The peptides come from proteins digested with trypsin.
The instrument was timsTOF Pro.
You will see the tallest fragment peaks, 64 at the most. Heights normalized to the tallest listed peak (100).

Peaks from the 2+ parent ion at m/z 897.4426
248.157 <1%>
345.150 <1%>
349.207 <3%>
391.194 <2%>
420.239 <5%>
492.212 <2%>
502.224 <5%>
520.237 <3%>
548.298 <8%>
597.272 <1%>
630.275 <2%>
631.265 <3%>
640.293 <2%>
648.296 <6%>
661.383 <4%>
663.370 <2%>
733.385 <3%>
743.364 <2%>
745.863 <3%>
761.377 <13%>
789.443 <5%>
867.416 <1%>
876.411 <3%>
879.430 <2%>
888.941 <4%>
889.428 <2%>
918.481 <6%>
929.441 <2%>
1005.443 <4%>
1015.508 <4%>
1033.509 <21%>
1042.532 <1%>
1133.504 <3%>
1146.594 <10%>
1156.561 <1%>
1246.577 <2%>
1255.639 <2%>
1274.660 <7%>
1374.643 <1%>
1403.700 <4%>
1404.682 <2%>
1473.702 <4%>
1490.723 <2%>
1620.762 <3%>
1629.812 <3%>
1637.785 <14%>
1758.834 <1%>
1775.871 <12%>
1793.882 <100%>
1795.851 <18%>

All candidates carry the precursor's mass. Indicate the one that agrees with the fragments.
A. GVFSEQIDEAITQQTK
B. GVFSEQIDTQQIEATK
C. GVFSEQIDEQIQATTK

Option C. In terms of matched b and y ions, the counts are 16 for A, 14 for B and 23 for C.

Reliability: very high, 99%
Fragment ions: 248.157 -> y(2)+ | 349.207 -> y(3)+ | 420.239 -> y(4)+ | 548.298 -> y(5)+ | 661.383 -> y(6)+ | 789.443 -> y(7)+ | 918.481 -> y(8)+ | 1033.509 -> y(9)+ | 1146.594 -> y(10)+ | 1274.660 -> y(11)+ | 1403.700 -> y(12)+ | 1490.723 -> y(13)+ | 745.863 -> y(13)++ | 1637.785 -> y(14)+ | 391.194 -> b(4)+ | 520.237 -> b(5)+ | 648.296 -> b(6)+ | 761.377 -> b(7)+ | 876.411 -> b(8)+ | 1005.443 -> b(9)+ | 1133.504 -> b(10)+ | 1246.577 -> b(11)+ | 1374.643 -> b(12)+ | 1015.508 -> y(9)-H2O+ | 1473.702 -> y(13)-NH3+ | 1620.762 -> y(14)-NH3+ | 502.224 -> b(5)-H2O+ | 630.275 -> b(6)-H2O+ | 631.265 -> b(6)-NH3+ | 743.364 -> b(7)-H2O+ | 733.385 -> a(7)+ | 888.941 -> precursor-NH3++ | 1793.882 -> precursor+